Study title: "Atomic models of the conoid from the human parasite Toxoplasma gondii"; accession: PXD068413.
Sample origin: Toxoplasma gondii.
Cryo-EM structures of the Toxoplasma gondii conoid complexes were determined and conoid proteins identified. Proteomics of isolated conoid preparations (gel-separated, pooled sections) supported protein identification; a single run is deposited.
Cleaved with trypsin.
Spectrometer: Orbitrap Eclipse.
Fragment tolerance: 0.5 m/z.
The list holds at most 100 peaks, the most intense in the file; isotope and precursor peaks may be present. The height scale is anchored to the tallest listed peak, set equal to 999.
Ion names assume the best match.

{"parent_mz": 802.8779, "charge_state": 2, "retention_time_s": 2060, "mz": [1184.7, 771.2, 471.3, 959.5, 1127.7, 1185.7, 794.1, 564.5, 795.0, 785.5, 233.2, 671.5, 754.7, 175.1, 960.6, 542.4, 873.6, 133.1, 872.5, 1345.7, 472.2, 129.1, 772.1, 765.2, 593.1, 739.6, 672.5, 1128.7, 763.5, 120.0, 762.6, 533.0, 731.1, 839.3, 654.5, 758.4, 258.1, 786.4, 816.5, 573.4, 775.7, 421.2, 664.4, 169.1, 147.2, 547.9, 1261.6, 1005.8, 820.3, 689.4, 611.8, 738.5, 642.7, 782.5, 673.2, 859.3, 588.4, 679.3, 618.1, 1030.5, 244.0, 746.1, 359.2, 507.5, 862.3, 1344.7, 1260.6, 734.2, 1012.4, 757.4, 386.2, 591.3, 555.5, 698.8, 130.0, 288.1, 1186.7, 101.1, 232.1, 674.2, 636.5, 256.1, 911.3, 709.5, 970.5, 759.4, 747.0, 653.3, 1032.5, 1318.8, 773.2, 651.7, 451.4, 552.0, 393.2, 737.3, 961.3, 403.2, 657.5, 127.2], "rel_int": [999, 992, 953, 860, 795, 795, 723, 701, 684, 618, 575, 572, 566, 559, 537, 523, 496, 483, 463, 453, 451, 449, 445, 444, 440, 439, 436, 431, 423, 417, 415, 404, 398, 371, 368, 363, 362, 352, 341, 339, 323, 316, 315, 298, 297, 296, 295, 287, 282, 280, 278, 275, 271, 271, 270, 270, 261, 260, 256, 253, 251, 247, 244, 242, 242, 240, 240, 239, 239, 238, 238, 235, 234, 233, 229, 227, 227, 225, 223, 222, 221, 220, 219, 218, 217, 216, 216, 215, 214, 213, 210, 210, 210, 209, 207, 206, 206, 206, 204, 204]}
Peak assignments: 175.1 y1+, 232.1 y2+, 471.3 y5+, 542.4 y6+, 671.5 y7+, 758.4 y8+, 872.5 y9+, 959.5 y10+, 1030.5 y11+, 1127.7 y12+, 564.5 y12++, 1184.7 y13+, 593.1 y13++, 1344.7 y14+, 421.2 b3+, 653.3 y7-H2O+, 403.2 b3-H2O+, 233.2 a2+, 393.2 a3+, 794.1 prec-H2O++, 120.0 immonium F, 759.4 y8+ iso1, 960.6 y10+ iso1, 1128.7 y12+ iso1, 1185.7 y13+ iso1
Best candidate: LFC[Carbamidomethyl]GPASNSEAPAAGR - 0.99
Mods: carbamidomethylation on C3
Elemental formula: C67H105N21O23S
Calculated monoisotopic mass: 1603.7413 Da
Explained intensity: 35%
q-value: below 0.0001
Protein match: Fms-interacting protein (TGME49_229750, S8GB77)
Position in protein: 1153-1168
Residues the ladder does not order: L1-F2, P12-A14